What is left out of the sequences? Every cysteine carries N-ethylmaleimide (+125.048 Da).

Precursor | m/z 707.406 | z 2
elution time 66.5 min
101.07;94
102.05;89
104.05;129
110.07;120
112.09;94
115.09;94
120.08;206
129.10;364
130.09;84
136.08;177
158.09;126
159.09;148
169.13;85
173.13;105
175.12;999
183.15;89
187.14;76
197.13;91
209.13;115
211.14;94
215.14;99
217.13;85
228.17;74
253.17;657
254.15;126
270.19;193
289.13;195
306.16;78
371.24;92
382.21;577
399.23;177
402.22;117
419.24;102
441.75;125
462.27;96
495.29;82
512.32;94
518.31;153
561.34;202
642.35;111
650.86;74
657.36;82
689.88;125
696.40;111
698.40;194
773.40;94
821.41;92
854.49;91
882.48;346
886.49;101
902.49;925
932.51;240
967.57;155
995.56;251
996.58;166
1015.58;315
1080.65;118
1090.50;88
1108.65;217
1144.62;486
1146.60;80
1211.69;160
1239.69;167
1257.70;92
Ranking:
1) LRELPSWILMR, secure, 99%
PTMs: none
Bond coverage: 9 of 10
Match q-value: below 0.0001
Neutral mass: 1412.797 Da
Order not fixed by the main ion series: P5-S6
Fragment matches:
m/z 102.05: immonium E
m/z 104.05: immonium M
m/z 112.09: immonium R-NH3
m/z 158.09: y1-NH3
m/z 159.09: immonium W
m/z 175.12: y1
m/z 183.15: internal LP-CO
m/z 211.14: internal LP
m/z 253.17: b2-NH3
m/z 270.19: b2
m/z 289.13: y2-NH3
m/z 306.16: y2
m/z 371.24: a3
m/z 382.21: b3-NH3
m/z 399.23: b3
m/z 402.22: y3-NH3
m/z 419.24: y3
m/z 441.75: b7++
m/z 495.29: b4-NH3
m/z 512.32: b4
m/z 642.35: y10-NH3++
m/z 650.86: y10++
m/z 696.40: b6
m/z 698.40: precursor-H2O++
m/z 854.49: a7
m/z 882.48: b7
m/z 902.49: y7
m/z 967.57: a8
m/z 995.56: b8
m/z 1015.58: y8
m/z 1080.65: a9
m/z 1108.65: b9
m/z 1144.62: y9
m/z 1211.69: a10
m/z 1239.69: b10
Probable second peptide in the scan: KTESIDVMDAVGSNIVVSTR/3 at m/z 707.70, with y4 462.27, y5 561.34, b7 773.40, y9 932.51, b10 1090.50

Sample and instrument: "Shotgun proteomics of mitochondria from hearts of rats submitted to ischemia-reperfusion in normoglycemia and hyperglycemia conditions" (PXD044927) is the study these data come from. Source organism: Rattus norvegicus. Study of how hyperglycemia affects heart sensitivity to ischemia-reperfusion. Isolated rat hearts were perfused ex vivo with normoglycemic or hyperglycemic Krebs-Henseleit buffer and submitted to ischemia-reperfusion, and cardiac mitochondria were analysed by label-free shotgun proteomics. Conditions of this sample: material: cardiac mitochondria; treatment: ex vivo ischemia-reperfusion; medium: hyperglycemic Krebs-Henseleit buffer. Proteins were proteolysed with trypsin. Data acquired on Q Exactive HF.